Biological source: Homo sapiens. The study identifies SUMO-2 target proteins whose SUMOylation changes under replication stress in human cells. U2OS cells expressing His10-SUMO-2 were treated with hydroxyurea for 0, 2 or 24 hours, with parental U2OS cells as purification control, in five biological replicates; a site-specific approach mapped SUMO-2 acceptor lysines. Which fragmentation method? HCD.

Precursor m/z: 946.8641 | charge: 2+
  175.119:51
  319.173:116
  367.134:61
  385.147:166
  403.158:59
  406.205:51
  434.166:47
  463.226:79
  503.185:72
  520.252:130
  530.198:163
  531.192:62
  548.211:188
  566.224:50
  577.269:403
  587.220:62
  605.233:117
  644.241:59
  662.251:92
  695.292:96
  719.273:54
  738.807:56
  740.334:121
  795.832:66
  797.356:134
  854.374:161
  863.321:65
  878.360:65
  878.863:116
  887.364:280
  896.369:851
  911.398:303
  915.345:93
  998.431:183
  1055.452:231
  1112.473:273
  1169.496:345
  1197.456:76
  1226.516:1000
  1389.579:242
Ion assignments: 175.119 is y(1), 319.173 is y(3), 406.205 is y(4), 463.226 is y(5), 520.252 is y(6), 577.269 is y(7), 740.334 is y(8), 797.356 is y(9), 854.374 is y(10), 911.398 is y(11), 998.431 is y(12), 1055.452 is y(13), 1112.473 is y(14), 1169.496 is y(15)
Likeliest peptide: [Carbamyl]-N[Deamidated]YGGGSGSGGGSGGGYGGGSGSR
Conf.: 80%
Also possible: [Carbamyl]-NYGGGSGSGGGSGGGYGGGSGSR picked at isotope +1, 5%
The 1 Da shift has two readings: isotope or deamidation.
Protein's organism: Homo sapiens; Neutral mass: 1891.714 Da